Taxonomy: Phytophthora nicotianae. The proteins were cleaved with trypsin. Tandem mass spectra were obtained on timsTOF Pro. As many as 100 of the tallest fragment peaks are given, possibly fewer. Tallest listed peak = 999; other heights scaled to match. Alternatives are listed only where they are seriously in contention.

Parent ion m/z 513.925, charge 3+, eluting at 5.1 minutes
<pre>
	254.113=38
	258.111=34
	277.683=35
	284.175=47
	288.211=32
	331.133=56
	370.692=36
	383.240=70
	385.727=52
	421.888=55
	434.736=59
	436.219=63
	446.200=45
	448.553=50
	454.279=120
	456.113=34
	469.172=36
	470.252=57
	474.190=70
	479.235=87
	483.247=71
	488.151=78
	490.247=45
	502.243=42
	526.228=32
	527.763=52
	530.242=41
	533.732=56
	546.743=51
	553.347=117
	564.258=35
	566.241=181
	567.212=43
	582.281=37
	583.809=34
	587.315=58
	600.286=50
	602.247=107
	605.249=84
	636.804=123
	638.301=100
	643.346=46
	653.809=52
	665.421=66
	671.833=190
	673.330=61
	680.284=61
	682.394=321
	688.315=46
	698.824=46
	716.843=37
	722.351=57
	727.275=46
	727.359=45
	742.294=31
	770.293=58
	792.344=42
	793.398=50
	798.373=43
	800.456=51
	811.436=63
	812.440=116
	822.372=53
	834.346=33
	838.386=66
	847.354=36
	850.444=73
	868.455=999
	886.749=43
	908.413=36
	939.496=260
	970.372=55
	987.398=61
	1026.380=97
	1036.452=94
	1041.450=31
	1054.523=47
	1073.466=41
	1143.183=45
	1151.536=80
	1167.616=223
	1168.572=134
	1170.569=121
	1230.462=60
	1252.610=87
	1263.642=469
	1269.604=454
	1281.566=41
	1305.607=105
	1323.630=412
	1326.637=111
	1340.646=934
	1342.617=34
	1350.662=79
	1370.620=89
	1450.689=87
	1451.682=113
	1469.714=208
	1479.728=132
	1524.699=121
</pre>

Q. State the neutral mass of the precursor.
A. 1538.753 Da = 3 × (m/z − 1.00728).

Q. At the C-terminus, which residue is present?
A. The residue is lysine (K).

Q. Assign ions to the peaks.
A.
284.18  y2 +HK
383.24  y3 +V
454.28  y4 +A
553.35  y5 +V
682.39  y6 +E
811.44  y7 +E
868.46  y8 +G
434.74  y8++
939.50  y9 +A
470.25  y9++
1054.52  y10 +D
527.76  y10++
1168.57  y11 +N
1269.60  y12 +T
1340.65  y13 +A
987.40  b10
850.44  y8-H2O
1151.54  y11-NH3
1252.61  y12-NH3
1323.63  y13-NH3
1450.69  y14-H2O
1451.68  y14-NH3
254.11  b3-NH3
970.37  b10-NH3
688.32  b14-H2O++
258.11  internal AGE

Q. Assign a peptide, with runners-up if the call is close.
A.
- AQATNDAGEEVAVHK: 90%

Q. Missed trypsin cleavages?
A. No.

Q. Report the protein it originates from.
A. Peptidyl-tRNA hydrolase (AM587_10013152, A0A0W8BZN4), residues 765 to 779; the same sequence is also encoded elsewhere (other genes: 3).

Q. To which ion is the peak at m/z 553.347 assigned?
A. The ion at m/z 553.347 is y5, corresponding to the last 5 residues (VAVHK), charge 1+.

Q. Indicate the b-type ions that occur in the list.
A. b10.